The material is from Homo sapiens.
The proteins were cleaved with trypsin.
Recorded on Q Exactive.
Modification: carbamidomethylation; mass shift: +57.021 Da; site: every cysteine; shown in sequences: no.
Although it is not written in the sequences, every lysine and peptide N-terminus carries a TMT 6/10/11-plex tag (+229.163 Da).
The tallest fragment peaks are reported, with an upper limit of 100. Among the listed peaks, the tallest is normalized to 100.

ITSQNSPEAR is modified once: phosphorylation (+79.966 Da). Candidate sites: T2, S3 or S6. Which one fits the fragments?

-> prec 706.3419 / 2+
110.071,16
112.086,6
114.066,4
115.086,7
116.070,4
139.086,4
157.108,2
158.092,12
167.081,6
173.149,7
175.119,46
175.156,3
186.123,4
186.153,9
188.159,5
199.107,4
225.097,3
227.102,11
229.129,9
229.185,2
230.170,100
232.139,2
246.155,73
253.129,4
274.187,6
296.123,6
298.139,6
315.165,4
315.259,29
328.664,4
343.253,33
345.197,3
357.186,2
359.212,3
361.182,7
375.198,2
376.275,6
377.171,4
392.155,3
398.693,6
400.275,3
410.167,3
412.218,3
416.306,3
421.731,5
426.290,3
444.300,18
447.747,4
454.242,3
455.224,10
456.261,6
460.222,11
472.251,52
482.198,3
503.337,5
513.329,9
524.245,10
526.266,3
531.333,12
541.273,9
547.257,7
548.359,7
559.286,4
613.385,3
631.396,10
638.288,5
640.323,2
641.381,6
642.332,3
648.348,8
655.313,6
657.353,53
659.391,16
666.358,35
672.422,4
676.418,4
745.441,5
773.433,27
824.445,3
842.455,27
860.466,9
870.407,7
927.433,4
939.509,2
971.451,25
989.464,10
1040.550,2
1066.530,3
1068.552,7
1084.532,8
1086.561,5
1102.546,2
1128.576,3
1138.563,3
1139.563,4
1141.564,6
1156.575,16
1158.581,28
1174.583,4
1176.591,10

The site that agrees with b3 at 531.333, b4 at 659.391 and b5 at 773.433 is S6 and not S3. There is a fit between b2 at 444.300, b4 at 659.391 and b5 at 773.433 and S6, and none between b2 at 444.300, b4 at 659.391 and b5 at 773.433 and T2. The site is S6, and the peptide is written ITSQNS(ph)PEAR.

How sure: 0.99
Peak assignments: [(175.119, "y1"), (246.155, "y2"), (375.198, "y3"), (472.251, "y4"), (343.253, "b1"), (444.300, "b2"), (531.333, "b3"), (659.391, "b4"), (773.433, "b5"), (157.108, "y1-H2O"), (158.092, "y1-NH3"), (229.129, "y2-NH3"), (357.186, "y3-H2O"), (454.242, "y4-H2O"), (455.224, "y4-NH3"), (541.273, "y5-H3PO4"), (655.313, "y6-H3PO4"), (870.407, "y8-H3PO4"), (971.451, "y9-H3PO4"), (426.290, "b2-H2O"), (641.381, "b4-H2O"), (842.455, "b6-H3PO4"), (939.509, "b7-H3PO4"), (1068.552, "b8-H3PO4"), (315.259, "a1"), (416.306, "a2"), (503.337, "a3"), (631.396, "a4"), (745.441, "a5"), (657.353, "p-H3PO4++"), (199.107, "internal PE-CO"), (227.102, "internal PE"), (298.139, "internal PEA"), (112.086, "immonium R-NH3"), (230.170, "intact tag")]